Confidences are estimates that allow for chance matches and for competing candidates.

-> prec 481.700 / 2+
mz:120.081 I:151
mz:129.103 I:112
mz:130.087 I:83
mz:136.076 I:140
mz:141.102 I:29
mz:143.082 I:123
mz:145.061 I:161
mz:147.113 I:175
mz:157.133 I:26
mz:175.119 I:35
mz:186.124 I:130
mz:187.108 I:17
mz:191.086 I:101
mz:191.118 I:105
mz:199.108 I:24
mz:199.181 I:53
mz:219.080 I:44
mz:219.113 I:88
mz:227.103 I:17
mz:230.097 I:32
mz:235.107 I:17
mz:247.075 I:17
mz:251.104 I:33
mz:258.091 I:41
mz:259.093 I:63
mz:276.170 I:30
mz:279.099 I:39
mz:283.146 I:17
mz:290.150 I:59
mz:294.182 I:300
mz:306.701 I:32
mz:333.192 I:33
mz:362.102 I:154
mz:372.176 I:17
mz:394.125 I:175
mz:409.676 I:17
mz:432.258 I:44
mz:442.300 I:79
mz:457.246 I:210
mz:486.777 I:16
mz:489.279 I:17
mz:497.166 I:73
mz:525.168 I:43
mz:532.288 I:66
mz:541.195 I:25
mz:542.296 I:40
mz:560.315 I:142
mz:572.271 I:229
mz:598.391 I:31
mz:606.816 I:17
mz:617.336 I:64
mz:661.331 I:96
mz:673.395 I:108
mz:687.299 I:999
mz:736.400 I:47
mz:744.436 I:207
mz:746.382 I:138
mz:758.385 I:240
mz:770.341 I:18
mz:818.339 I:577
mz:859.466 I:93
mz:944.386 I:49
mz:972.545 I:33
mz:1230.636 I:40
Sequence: GSMDDYFK, probability 99%
Formula: C42H59N9O15S
Calculated monoisotopic mass: 961.3851 Da
Intensity explained: 60%
Bonds covered: 6 of 7
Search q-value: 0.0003
Protein: PIN2/TERF1-interacting telomerase inhibitor 1-like (LOC113499369, A0A7E5W5Y4)
Location: 171-178
Protein's organism: Trichoplusia ni
Neutral mass: 961.385 Da
Fragment matches: 687.30: y5, 818.34: y6, 294.18: y2, 572.27: y4, 457.25: y3, 147.11: y1, 394.13: DDY internal, 145.06: b2, 362.10: MDD internal, 120.08: Imm-F, 136.08: Imm-Y, 129.10: y1-H2O, 191.09: SM-CO internal, 130.09: y1-NH3, 219.08: SM internal, 525.17: MDDY internal, 258.09: b3-H2O, 279.10: DY internal, 251.10: DY-CO internal, 276.17: y2-H2O, 541.20: DDYF internal, 409.68: y6 2+, 247.08: MD internal

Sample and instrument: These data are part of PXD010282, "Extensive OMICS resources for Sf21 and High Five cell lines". Species in the dataset: Spodoptera frugiperda and Trichoplusia ni. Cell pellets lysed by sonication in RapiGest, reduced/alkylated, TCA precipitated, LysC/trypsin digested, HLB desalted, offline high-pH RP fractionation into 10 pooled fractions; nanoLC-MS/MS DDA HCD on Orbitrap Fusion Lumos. Sample conditions: strain: High Five; material: cells; extract: tryptic peptides, high pH reversed-phase prefractionated; method: MaxQuant Andromeda peak list, HCD FTMS. Digestion enzyme: trypsin. Fragments with a clear isotope pattern were recalculated as singly charged ions.